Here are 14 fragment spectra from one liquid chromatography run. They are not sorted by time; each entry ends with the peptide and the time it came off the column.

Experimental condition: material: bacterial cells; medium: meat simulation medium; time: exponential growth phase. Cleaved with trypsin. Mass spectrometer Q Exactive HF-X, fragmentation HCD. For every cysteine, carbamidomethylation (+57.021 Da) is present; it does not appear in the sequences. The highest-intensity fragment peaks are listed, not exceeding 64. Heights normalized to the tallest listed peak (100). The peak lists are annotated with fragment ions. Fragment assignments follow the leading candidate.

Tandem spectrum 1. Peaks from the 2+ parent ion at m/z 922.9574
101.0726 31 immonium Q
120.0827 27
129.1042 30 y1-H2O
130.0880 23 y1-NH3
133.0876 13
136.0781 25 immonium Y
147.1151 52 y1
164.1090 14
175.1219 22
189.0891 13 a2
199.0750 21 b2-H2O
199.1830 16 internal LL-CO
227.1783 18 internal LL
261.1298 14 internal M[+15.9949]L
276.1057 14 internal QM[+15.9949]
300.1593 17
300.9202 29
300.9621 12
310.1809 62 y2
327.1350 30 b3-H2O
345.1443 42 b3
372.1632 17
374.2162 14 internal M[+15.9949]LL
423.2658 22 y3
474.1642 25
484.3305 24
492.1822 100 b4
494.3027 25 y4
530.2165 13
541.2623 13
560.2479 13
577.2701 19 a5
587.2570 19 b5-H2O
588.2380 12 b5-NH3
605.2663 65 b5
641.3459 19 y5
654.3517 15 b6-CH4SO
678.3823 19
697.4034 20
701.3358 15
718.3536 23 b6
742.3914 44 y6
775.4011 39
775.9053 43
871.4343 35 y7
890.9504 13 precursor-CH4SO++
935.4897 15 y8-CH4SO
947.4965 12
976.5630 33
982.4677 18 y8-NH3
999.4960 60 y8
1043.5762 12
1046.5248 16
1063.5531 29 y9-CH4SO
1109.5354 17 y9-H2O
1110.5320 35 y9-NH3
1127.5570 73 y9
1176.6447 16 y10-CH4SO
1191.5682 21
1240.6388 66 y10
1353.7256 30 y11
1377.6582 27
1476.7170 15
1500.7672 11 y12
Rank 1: DTQM[+15.9949]LLQQETM[+15.9949]ALYK [99%]
Retention time: 53.1 min

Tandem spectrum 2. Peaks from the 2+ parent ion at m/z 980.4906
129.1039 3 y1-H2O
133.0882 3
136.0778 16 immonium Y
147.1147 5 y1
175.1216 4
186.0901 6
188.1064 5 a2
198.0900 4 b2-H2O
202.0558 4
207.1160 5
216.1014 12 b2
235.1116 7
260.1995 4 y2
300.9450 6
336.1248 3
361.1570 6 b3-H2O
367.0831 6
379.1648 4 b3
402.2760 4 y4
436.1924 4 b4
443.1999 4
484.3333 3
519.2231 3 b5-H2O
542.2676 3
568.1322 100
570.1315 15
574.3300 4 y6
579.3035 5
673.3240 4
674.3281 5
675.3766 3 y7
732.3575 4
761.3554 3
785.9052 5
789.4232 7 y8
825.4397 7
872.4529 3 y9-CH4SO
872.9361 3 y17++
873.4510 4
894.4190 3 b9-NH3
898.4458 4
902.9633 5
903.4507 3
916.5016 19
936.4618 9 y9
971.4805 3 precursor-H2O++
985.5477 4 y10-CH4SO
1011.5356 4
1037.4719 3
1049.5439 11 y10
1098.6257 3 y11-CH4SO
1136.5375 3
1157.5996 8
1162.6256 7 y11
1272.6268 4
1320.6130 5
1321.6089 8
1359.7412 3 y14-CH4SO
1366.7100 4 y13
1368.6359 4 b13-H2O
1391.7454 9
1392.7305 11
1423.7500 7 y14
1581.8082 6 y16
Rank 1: NTYGTGGFLLM[+15.9949]NTGDAAIK [99%]
Retention time: 51.7 min

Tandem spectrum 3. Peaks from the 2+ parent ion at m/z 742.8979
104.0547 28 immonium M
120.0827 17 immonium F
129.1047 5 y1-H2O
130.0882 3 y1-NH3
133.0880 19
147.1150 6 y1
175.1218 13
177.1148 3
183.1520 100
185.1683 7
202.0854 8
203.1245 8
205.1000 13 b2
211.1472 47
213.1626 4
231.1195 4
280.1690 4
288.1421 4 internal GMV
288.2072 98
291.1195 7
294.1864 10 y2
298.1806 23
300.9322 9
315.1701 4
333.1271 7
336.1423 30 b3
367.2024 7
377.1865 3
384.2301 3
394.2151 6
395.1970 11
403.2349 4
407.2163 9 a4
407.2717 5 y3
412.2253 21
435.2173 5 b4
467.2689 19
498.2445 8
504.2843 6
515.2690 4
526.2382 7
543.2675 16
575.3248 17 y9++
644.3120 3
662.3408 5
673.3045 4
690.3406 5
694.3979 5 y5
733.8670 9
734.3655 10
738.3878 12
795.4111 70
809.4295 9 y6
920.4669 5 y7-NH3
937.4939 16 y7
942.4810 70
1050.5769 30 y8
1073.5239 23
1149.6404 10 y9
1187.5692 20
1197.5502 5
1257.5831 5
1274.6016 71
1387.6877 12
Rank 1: FGMVLQDTWLFK [99%]
Retention time: 63.8 min

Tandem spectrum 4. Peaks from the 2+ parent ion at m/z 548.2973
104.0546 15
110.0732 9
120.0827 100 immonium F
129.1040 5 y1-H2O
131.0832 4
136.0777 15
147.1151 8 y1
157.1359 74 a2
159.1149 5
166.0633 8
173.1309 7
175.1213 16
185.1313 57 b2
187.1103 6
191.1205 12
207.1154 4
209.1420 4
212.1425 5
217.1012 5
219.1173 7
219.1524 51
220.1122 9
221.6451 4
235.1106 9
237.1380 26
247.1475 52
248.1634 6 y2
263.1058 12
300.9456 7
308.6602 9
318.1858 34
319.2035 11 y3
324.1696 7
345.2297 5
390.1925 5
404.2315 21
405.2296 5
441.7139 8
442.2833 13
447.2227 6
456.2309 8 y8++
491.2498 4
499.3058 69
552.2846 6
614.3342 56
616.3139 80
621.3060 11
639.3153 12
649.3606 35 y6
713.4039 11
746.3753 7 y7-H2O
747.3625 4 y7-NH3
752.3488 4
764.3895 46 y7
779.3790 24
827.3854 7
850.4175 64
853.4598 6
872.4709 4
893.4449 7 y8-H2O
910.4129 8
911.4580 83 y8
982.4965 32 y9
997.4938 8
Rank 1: LAFDTTQATK [99%]
Probably mixed in: VFAYPDTQR, charge 2, m/z 548.78; its peaks: y1 at 175.1213, b2 at 247.1475, b3 at 318.1858, y3 at 404.2315, y5 at 616.3139, y6 at 779.3790, y7 at 850.4175, y8 at 997.4938
Retention time: 37.5 min

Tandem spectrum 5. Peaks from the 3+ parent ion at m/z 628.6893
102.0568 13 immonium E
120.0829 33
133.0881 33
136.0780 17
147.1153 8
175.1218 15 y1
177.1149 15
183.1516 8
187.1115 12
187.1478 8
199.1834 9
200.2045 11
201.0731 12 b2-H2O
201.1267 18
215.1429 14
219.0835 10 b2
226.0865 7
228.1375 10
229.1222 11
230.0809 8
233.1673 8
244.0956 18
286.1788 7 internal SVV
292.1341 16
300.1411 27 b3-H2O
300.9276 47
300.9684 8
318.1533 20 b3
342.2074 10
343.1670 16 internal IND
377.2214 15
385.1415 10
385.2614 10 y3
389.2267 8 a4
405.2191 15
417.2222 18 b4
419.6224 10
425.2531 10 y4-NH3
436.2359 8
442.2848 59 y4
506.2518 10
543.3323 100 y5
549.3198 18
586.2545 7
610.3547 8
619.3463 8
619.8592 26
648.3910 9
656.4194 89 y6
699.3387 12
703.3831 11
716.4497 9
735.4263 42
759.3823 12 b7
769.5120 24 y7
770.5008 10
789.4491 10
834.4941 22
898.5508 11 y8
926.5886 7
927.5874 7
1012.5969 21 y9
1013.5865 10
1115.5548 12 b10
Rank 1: MSVVINDLNEIITGPLR [99%]
Retention time: 64.9 min

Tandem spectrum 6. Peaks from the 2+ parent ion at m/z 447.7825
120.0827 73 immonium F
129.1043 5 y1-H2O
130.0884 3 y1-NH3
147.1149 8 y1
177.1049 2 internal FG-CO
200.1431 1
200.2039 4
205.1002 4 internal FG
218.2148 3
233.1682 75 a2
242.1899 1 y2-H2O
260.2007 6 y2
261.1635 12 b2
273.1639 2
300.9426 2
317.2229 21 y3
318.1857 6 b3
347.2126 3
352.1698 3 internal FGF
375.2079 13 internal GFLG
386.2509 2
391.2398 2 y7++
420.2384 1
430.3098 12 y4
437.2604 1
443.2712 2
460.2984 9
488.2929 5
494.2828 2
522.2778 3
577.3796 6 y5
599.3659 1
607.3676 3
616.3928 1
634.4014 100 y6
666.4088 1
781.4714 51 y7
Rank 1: LFGFLGLK [99%]
Retention time: 60.6 min

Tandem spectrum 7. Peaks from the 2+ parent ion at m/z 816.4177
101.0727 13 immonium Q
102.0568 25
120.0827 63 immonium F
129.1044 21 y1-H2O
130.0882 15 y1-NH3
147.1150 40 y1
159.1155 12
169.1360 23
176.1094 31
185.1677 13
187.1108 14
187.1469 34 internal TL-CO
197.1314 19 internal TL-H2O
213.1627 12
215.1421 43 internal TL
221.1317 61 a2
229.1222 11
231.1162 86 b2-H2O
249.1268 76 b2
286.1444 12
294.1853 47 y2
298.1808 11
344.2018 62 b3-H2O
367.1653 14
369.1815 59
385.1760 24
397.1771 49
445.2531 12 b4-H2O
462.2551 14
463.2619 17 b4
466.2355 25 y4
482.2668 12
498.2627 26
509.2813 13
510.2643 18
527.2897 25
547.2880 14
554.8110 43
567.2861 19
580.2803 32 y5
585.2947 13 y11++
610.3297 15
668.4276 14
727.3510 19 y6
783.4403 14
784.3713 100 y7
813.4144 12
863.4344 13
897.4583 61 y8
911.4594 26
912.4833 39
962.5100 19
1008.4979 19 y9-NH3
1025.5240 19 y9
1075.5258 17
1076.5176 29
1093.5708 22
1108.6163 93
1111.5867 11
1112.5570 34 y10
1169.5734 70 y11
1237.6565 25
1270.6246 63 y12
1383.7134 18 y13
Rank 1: FTLTGSQLGFNGDFK [99%]
Retention time: 55.2 min

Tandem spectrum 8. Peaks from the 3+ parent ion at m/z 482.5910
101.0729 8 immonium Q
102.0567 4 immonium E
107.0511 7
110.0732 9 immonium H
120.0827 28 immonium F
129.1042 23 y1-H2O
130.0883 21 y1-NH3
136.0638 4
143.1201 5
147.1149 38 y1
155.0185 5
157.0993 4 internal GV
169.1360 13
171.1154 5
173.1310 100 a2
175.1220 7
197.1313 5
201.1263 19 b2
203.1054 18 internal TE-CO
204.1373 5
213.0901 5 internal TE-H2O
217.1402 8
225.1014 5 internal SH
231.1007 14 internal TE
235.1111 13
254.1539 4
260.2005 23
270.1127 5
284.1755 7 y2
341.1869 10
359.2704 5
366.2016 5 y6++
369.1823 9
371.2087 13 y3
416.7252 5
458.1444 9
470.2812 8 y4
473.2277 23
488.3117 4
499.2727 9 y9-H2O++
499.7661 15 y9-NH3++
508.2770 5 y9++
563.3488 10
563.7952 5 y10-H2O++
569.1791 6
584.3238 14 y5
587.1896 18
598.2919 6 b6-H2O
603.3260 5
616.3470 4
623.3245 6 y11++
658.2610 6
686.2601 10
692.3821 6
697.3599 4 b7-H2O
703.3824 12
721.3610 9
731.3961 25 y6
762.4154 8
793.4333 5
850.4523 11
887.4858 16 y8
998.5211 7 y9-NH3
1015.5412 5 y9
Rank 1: SLTEQGVFNVSHK [99%]
Retention time: 40.2 min

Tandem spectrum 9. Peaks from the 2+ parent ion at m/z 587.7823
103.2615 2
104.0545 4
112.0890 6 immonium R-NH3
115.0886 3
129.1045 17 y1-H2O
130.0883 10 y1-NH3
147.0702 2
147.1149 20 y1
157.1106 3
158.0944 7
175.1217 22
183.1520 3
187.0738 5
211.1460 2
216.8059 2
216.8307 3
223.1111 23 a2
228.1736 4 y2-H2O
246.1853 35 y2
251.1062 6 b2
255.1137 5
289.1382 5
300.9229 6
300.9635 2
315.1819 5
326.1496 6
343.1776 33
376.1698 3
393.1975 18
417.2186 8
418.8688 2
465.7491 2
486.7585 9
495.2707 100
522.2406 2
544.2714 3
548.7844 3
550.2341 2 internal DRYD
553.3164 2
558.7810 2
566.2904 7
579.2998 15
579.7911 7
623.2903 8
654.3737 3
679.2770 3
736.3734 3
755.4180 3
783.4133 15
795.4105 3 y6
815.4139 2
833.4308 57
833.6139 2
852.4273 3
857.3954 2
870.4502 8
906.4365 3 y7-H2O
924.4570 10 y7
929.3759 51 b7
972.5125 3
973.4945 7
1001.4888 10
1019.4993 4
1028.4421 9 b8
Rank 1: SYEDRYDVK [95%]
Probably mixed in: ADRPITESMR, charge 2, m/z 588.30; its peaks: y1 at 175.1217, b2 at 187.0738, b3 at 343.1776, y3 at 393.1975, y4 at 522.2406, b5 at 553.3164, y5 at 623.2903, y6 at 736.3734, b7 at 783.4133, y7 at 833.4308, b9 at 1001.4888
Retention time: 28.8 min

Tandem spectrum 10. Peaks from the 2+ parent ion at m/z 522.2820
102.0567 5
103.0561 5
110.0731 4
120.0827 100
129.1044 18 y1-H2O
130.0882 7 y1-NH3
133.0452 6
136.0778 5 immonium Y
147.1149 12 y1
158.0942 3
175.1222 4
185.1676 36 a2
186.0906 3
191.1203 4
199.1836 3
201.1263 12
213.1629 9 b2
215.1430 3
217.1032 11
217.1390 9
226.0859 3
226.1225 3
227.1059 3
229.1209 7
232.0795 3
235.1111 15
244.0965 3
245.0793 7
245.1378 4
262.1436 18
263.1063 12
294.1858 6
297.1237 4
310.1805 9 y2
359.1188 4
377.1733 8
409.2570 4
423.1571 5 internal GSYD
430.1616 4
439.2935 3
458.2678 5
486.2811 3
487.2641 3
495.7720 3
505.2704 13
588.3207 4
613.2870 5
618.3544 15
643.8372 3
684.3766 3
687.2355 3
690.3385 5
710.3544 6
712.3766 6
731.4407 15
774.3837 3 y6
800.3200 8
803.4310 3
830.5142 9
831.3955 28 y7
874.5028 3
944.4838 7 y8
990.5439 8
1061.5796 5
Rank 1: VLGSYDVYK [98%]
Probably mixed in: FDENACVIIKDDK, charge 3, m/z 522.93; its peaks: y2 at 262.1436, b2 at 263.1063, y3 at 377.1733, y4 at 505.2704, y5 at 618.3544, y6 at 731.4407, y7 at 830.5142, y8 at 990.5439, y9 at 1061.5796
Retention time: 40.2 min

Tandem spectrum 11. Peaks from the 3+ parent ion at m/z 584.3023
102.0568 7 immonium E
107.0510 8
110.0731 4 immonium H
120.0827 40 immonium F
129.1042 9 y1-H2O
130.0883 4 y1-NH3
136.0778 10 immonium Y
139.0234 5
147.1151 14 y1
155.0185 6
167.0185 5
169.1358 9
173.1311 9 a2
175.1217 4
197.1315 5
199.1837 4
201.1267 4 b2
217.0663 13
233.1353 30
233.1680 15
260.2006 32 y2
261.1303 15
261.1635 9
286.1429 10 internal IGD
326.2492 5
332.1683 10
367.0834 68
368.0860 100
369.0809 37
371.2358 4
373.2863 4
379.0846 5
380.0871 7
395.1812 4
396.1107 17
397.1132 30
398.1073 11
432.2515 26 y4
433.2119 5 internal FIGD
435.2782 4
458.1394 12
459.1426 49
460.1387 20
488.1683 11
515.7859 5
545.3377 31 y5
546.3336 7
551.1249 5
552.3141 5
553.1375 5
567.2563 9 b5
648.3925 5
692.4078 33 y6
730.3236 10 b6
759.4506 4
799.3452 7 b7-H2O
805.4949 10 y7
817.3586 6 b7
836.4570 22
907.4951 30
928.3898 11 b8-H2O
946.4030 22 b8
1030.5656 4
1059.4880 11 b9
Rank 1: SLNHDYSELFIGDIK [99%]
Retention time: 53.1 min

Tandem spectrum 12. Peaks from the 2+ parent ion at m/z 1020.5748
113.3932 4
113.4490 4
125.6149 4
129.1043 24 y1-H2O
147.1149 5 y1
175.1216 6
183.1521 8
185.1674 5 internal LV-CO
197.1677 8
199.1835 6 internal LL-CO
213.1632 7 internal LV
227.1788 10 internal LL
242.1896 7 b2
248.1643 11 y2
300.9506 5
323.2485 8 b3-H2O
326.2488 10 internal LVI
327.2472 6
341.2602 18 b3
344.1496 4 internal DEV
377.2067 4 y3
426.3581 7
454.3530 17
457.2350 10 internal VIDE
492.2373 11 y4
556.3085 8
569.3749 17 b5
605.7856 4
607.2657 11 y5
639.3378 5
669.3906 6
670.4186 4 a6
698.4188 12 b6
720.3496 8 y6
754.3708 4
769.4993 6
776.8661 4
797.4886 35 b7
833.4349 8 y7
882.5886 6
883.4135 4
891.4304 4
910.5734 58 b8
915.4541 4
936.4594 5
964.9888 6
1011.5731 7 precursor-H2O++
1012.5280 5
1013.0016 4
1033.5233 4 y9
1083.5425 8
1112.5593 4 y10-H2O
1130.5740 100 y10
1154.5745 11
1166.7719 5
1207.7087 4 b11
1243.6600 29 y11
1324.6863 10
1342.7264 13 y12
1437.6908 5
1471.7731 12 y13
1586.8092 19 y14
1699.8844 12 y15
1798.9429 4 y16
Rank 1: KLVIDEVIPAELLDDETK [99%]
Retention time: 59.4 min

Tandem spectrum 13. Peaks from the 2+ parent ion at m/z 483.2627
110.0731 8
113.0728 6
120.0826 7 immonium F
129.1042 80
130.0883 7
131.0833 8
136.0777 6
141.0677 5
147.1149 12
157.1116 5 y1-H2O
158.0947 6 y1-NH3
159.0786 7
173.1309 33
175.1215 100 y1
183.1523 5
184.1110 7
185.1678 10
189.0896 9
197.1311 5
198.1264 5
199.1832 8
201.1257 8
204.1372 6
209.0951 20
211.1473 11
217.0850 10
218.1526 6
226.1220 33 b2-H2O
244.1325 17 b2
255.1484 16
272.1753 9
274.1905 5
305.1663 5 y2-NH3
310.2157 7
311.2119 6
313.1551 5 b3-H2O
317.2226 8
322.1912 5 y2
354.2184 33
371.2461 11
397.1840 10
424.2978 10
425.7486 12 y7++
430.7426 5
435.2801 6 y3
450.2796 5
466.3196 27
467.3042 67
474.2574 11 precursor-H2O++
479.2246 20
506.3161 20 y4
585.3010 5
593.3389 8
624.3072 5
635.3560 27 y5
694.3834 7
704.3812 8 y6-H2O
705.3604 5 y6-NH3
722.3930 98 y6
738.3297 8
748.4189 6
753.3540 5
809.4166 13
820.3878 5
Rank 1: DKSEALFR [99%]
Probably mixed in: GTDTFEVAK, charge 2, m/z 484.25; its peaks: y1 at 147.1149, b2 at 159.0786, y2 at 218.1526, y3 at 317.2226, y5 at 593.3389, y6 at 694.3834, y7 at 809.4166
Retention time: 33.9 min

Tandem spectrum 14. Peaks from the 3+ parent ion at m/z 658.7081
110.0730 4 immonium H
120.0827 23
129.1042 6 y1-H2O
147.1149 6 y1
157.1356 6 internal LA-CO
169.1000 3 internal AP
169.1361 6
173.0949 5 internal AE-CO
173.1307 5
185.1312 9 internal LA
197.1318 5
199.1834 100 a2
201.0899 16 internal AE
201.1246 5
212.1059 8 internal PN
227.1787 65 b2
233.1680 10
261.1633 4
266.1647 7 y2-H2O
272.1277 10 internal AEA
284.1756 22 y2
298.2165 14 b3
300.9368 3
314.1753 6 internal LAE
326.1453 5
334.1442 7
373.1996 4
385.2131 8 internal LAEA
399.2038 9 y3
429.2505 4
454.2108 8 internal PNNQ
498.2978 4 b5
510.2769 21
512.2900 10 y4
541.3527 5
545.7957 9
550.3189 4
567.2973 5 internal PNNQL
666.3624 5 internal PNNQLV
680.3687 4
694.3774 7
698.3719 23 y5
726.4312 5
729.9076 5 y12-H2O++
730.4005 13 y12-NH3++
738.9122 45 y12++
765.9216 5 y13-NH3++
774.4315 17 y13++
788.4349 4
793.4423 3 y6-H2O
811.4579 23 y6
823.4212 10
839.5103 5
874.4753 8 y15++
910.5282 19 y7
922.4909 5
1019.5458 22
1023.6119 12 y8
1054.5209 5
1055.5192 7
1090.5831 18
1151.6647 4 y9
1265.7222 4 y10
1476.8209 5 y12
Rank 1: ILAEAPNNQLVIWLDHK [99%]
Probably mixed in: IIAPVEGWIYR, charge 2, m/z 658.88; its peaks: y5 at 694.3774, y6 at 823.4212, y7 at 922.4909, y8 at 1019.5458, y9 at 1090.5831
Retention time: 56.4 min